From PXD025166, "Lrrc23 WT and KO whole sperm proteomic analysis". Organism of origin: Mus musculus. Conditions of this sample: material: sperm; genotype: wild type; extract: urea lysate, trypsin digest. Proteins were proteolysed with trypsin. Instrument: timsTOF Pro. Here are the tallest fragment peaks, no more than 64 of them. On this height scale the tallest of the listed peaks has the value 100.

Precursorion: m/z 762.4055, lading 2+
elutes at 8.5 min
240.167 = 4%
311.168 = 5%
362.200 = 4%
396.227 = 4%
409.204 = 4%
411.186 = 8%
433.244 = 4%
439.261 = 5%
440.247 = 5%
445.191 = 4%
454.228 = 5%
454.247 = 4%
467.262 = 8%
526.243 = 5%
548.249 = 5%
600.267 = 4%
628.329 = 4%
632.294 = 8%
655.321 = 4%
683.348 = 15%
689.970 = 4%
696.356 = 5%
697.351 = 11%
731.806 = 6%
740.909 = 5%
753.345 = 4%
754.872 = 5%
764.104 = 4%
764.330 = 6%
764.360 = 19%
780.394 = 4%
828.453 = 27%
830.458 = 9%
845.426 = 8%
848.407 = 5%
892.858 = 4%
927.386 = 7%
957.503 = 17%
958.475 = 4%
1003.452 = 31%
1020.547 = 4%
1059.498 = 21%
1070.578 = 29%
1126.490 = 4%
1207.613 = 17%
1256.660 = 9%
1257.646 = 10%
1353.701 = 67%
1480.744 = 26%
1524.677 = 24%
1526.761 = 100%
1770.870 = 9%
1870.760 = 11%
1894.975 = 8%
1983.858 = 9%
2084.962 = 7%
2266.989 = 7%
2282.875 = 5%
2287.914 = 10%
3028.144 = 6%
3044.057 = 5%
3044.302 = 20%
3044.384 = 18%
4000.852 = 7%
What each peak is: 362.200 = y3 +QSK; 433.244 = y4 +A; 828.453 = y8; 957.503 = y9 +E; 1070.578 = y10 +L; 1256.660 = y12 +GE; 1353.701 = y13 +P; 454.228 = b4; 696.356 = b6 +LE; 1020.547 = b9 +PVQ; 240.167 = a2; 396.227 = PVQA internal; 467.262 = PVQAA internal
Peptide: [Carbamidomethyl]-LPGELEPVQAAQSK
Confidence in the match: 90%
Alternative assignments: none
Modified residues: carbamidomethylation on the N-terminus
Elemental formula: C66H110N18O23
Calculated mass: 1522.7991 Da
Error: -1.8 ppm
Bonds covered: 8 of 13
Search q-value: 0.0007
Source protein: Eukaryotic translation initiation factor 3 subunit G (Eif3g, Q9Z1D1)
Location: 196-209
Taxon: Mus musculus
Precursor neutral mass: 1522.796 Da
Residues whose order the peaks leave open: G3-E4, P7-Q9, Q12-K14